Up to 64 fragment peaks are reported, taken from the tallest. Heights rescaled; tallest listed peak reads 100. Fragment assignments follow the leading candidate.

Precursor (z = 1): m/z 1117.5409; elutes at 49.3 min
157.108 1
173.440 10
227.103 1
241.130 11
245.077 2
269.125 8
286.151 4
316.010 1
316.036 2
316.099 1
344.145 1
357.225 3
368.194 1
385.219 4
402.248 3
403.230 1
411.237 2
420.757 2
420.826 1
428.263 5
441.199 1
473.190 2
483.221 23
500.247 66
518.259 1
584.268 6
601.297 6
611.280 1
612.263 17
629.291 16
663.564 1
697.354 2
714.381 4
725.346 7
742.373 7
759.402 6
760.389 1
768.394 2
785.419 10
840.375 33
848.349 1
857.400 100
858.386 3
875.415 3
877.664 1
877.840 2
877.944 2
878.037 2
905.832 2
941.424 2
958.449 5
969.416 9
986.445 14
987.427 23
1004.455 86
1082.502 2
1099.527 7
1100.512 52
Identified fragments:
b2	286.151
b3	385.219
b4	500.247
b5	629.291
b6	742.373
b7	857.400
b8	986.445
b4-NH3	483.221
b5-H2O	611.280
b5-NH3	612.263
b6-NH3	725.346
b7-NH3	840.375
b8-NH3	969.416
a3	357.225
a5	601.297
a6	714.381
a8	958.449
p-H2O	1099.527
p-NH3	1100.512
internal DE	245.077
internal EVD	344.145
internal EVDE	473.190
Interpretation: REVDEIDEI (confidence 99%)
PTMs: none
Error: +3.3 ppm
Share of listed intensity explained: 65%
Backbone bonds with an ion: 7 of 8
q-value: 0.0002
Precursor neutral mass: 1116.534 Da

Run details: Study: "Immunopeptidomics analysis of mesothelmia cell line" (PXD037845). Species: Homo sapiens. Undigested sample; no protease applied. Measurements were performed with Orbitrap Fusion as the instrument.